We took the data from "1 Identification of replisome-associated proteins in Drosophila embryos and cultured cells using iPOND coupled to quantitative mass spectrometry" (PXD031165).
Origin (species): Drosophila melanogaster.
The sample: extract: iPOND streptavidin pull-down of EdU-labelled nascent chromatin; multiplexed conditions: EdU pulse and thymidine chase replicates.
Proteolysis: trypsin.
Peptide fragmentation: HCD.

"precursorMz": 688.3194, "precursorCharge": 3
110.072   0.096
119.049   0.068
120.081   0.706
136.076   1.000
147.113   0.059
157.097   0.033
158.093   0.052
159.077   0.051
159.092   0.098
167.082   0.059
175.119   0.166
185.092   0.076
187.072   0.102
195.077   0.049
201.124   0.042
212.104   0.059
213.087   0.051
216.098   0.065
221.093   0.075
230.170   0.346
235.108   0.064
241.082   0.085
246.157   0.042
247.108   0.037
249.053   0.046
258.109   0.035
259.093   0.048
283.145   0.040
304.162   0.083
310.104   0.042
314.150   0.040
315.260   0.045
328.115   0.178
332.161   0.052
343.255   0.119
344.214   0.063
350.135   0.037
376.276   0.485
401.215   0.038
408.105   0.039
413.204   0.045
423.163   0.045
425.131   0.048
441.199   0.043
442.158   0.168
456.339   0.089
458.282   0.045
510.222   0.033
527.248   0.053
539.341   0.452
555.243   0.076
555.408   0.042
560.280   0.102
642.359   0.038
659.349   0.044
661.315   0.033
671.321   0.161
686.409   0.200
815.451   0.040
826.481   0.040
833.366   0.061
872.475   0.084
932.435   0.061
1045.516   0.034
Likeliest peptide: NPDDISQEEYGEFYK(+229.16)
Probability correct: 0.99
Other possibilities: nothing close
Theoretical neutral mass: 2061.9370 Da | Mass error: -0.3 ppm | Matched intensity: 68% | Bonds covered: 8 of 14 | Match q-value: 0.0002 | Protein match: Heat shock protein 83 (Hsp83, P02828) | Position in protein: 285-299 | Order not shown by the fragments: N1-P2, S6-Y10
Assigned peaks: 376.276 y1, 539.341 y2, 686.409 y3, 815.451 y4, 872.475 y5, 212.104 b2, 442.158 b4, 555.243 b5, 195.077 b2-NH3, 310.104 b3-NH3, 425.131 b4-NH3, 527.248 a5, 159.077 int(GE-CO), 185.092 int(PD-CO), 187.072 int(GE), 201.124 int(IS), 213.087 int(PD), 216.098 int(SQ), 221.093 int(YG), 241.082 int(EE-H2O), 258.109 int(QE), 259.093 int(EE), 328.115 int(PDD), 350.135 int(EYG), 441.199 int(PDDI), 120.081 imm. F, 136.076 imm. Y, 230.170 whole tag